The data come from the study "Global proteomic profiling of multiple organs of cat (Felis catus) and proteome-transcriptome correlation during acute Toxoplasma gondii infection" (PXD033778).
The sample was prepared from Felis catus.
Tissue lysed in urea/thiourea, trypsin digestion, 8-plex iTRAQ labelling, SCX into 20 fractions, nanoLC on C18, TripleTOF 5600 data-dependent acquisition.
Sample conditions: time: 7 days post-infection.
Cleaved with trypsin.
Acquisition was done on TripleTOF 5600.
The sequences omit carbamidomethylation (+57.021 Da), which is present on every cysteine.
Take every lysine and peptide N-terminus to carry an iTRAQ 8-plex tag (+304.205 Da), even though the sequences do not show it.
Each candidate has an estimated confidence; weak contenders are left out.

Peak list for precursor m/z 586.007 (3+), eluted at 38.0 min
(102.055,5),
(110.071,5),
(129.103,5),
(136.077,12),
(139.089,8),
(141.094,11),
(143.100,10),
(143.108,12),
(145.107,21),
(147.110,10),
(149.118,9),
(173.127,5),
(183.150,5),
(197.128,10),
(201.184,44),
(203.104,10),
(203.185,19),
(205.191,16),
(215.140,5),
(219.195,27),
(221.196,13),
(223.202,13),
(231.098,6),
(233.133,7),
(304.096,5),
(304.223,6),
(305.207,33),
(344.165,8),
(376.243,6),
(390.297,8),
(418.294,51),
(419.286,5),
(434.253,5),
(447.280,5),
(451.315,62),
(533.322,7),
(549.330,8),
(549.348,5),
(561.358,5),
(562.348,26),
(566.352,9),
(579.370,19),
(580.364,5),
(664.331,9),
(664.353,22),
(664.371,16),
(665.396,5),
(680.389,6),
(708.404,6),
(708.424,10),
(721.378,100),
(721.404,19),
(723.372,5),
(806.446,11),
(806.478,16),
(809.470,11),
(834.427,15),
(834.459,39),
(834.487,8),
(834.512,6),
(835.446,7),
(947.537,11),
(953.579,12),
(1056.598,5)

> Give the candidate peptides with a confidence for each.
LMDGILTEQK (high, 99%)

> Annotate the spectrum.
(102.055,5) imm E,
(110.071,5) none,
(129.103,5) none,
(136.077,12) none,
(139.089,8) none,
(141.094,11) none,
(143.100,10) none,
(143.108,12) none,
(145.107,21) none,
(147.110,10) none,
(149.118,9) none,
(173.127,5) none,
(183.150,5) none,
(197.128,10) none,
(201.184,44) none,
(203.104,10) none,
(203.185,19) none,
(205.191,16) none,
(215.140,5) none,
(219.195,27) none,
(221.196,13) none,
(223.202,13) none,
(231.098,6) none,
(233.133,7) none,
(304.096,5) MDG internal,
(304.223,6) none,
(305.207,33) tag ion,
(344.165,8) none,
(376.243,6) none,
(390.297,8) a1,
(418.294,51) b1,
(419.286,5) none,
(434.253,5) none,
(447.280,5) none,
(451.315,62) y1,
(533.322,7) none,
(549.330,8) b2,
(549.348,5) none,
(561.358,5) y2-H2O,
(562.348,26) y2-NH3,
(566.352,9) none,
(579.370,19) y2,
(580.364,5) none,
(664.331,9) none,
(664.353,22) none,
(664.371,16) b3,
(665.396,5) none,
(680.389,6) none,
(708.404,6) none,
(708.424,10) y3,
(721.378,100) b4,
(721.404,19) none,
(723.372,5) none,
(806.446,11) none,
(806.478,16) none,
(809.470,11) y4,
(834.427,15) none,
(834.459,39) b5,
(834.487,8) none,
(834.512,6) none,
(835.446,7) none,
(947.537,11) b6,
(953.579,12) none,
(1056.598,5) none

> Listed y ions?
y1, y2, y3 and y4.

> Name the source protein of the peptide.
Estradiol 17-beta-dehydrogenase 11 (HSD17B11, A0ABI7YRL8), residues 246 to 255.